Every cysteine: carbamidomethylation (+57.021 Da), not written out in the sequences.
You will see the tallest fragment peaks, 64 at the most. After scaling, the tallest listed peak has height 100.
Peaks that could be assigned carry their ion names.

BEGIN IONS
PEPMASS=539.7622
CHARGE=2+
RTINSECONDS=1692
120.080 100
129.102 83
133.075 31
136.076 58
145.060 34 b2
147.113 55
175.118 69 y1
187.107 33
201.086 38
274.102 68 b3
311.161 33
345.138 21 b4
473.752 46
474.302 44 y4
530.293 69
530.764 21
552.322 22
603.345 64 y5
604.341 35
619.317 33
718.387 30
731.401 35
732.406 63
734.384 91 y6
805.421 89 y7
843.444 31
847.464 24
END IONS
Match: SGEAMEVSLR (prob. 0.99)
Monoisotopic mass: 1077.5125 Da
Matched intensity: 36%
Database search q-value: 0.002
Species: Caenorhabditis elegans
Order not fixed by the main ion series: S1-G2, V7-L9

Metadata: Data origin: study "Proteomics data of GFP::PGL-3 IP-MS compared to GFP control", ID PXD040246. The sample comes from Caenorhabditis elegans. Sample conditions: material: embryos; treatment: heat stress (26 °C); extract: GFP-Trap immunoprecipitation. Digest: trypsin. Fragmentation was carried out by HCD, with Orbitrap Exploris 480 as the instrument.